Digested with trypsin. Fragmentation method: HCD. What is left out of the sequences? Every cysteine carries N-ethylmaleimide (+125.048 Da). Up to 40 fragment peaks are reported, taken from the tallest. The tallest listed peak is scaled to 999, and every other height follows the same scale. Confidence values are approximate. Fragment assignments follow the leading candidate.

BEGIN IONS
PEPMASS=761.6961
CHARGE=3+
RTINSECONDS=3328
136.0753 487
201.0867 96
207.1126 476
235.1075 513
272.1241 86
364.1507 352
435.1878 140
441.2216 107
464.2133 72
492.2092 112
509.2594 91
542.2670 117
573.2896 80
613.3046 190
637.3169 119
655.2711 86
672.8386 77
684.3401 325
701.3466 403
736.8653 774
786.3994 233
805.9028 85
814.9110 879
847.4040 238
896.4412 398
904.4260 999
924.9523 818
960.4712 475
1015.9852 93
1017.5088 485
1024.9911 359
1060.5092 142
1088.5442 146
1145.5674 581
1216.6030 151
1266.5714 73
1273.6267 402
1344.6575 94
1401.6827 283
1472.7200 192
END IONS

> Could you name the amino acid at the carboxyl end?
Arginine (R)

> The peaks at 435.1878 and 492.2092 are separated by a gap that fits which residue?
The difference is 57.0214, which corresponds to glycine (G), residue mass 57.0215.

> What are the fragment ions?
904.4260 (y8); 814.9110 (y18 2+); 924.9523 (y20 2+); 736.8653 (y16 2+); 1145.5674 (y11); 235.1075 (b2); 136.0753 (imm. Y); 1017.5088 (y9); 207.1126 (a2); 960.4712 (y21 2+); 701.3466 (y15 2+); 1273.6267 (y13); 896.4412 (y19 2+); 1024.9911 (y22 2+); 364.1507 (b3); 684.3401 (y6); 1401.6827 (y15); 847.4040 (y7); 786.3994 (y17 2+); 1472.7200 (y16); 613.3046 (y5); 1216.6030 (y12); 1088.5442 (y10); 1060.5092 (y23 2+); 435.1878 (b4); 637.3169 (y13 2+); 542.2670 (y4); 492.2092 (b5); 441.2216 (y3); 201.0867 (internal AE); 1344.6575 (y14); 1015.9852 (y22-H2O 2+); 509.2594 (y9 2+); 272.1241 (internal AEA); 655.2711 (b6); 805.9028 (y18-H2O 2+); 573.2896 (y11 2+); 672.8386 (y14 2+); 1266.5714 (b15); 464.2133 (a5)

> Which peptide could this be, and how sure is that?
YAEAGYGVAGAGAGALGYAATHER
Estimated confidence: 0.99
Could also be: nothing close